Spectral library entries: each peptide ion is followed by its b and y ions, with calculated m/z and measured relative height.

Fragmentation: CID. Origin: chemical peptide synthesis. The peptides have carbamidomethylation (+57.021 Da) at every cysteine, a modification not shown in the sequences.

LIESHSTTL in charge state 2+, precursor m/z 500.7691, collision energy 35
227.18 Th, 28 "b2"
233.15 Th, 17 "y2"
356.22 Th, 6 "b3"
387.69 Th, 6 "y7++"
421.23 Th, 14 "y4"
435.22 Th, 17 "b8++"
443.25 Th, 3 "b4"
444.23 Th, 6 "y8++"
580.31 Th, 6 "b5"
645.32 Th, 11 "y6"
768.39 Th, 25 "b7"
774.36 Th, 100 "y7"
869.44 Th, 33 "b8"
887.45 Th, 6 "y8"

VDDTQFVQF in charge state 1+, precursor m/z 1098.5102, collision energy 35
431.18 Th, 1 "b4"
540.28 Th, 5 "y4"
559.24 Th, 5 "b5"
668.34 Th, 3 "y5"
706.30 Th, 37 "b6"
769.39 Th, 7 "y6"
805.37 Th, 100 "b7"
933.43 Th, 90 "b8"

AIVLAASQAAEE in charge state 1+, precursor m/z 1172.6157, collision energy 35
468.32 Th, 3 "b5"
539.36 Th, 9 "b6"
547.24 Th, 1 "y5"
626.39 Th, 6 "b7"
634.27 Th, 4 "y6"
705.30 Th, 3 "y7"
754.45 Th, 20 "b8"
776.34 Th, 3 "y8"
825.48 Th, 65 "b9"
889.43 Th, 4 "y9"
896.52 Th, 56 "b10"
988.49 Th, 2 "y10"
1025.56 Th, 100 "b11"

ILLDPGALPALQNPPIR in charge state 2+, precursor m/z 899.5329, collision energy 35
340.26 Th, 1 "b3"
454.77 Th, 3 "y8++"
455.29 Th, 7 "b4"
482.31 Th, 15 "y4"
503.30 Th, 2 "y9++"
559.84 Th, 2 "y10++"
596.35 Th, 8 "y5"
609.36 Th, 2 "b6"
672.39 Th, 70 "y13++"
680.40 Th, 15 "b7"
724.41 Th, 8 "y6"
729.91 Th, 14 "y14++"
786.45 Th, 8 "y15++"
793.48 Th, 66 "b8"
837.49 Th, 4 "y7"
842.99 Th, 3 "y16++"
890.53 Th, 19 "b9"
908.53 Th, 2 "y8"
961.57 Th, 2 "b10"
1005.58 Th, 100 "y9"
1074.66 Th, 5 "b11"
1118.67 Th, 19 "y10"
1189.71 Th, 3 "y11"
1202.71 Th, 6 "b12"
1246.73 Th, 3 "y12"
1316.76 Th, 12 "b13"
1343.78 Th, 30 "y13"
1413.81 Th, 1 "b14"
1458.81 Th, 4 "y14"
1623.95 Th, 1 "b16"